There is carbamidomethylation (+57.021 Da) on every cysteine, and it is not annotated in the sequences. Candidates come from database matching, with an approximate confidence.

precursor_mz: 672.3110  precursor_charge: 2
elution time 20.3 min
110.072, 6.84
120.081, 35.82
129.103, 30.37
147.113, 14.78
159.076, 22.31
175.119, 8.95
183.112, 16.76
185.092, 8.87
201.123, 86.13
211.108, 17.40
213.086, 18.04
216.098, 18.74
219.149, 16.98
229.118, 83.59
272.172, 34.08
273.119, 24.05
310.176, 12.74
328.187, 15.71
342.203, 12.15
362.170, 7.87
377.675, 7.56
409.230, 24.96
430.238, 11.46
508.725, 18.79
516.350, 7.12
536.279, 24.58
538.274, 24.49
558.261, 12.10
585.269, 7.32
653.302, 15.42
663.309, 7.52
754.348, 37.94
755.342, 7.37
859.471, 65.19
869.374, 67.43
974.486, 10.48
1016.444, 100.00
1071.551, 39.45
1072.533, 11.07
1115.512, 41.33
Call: EVVFDTDEHPR
Estimated probability: 0.90
Molecular formula: C58H86N16O21; Intensity explained: 64%; Bond coverage: 9 of 10; Precursor neutral mass: 1342.607 Da
Explained peaks: 110.072 (immonium H); 120.081 (immonium F); 175.119 (y1); 201.123 (a2); 211.108 (b2-H2O); 229.118 (b2); 272.172 (y2); 310.176 (b3-H2O); 328.187 (b3); 362.170 (internal VFD); 377.675 (y6(2+)); 409.230 (y3); 508.725 (y8(2+)); 538.274 (y4); 558.261 (y9(2+)); 653.302 (y5); 663.309 (precursor-H2O(2+)); 754.348 (y6); 869.374 (y7); 1016.444 (y8); 1115.512 (y9)
Likely interfering peptide: TGNPDPMDQLKK (2+), giving 147.113 (y1); 159.076 (b2); 273.119 (b3); 516.350 (y4); 859.471 (y7); 1071.551 (y9)

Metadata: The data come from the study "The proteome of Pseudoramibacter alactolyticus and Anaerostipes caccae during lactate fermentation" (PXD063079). Species in the dataset: Anaerostipes caccae and Pseudoramibacter alactolyticus. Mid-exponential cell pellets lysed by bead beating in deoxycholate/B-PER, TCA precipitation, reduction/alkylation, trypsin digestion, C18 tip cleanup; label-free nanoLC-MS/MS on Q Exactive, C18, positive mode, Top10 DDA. Experimental condition: material: cells; time: mid-exponential phase. Proteins were proteolysed with trypsin. Acquisition details: instrument Q Exactive, fragmentation HCD.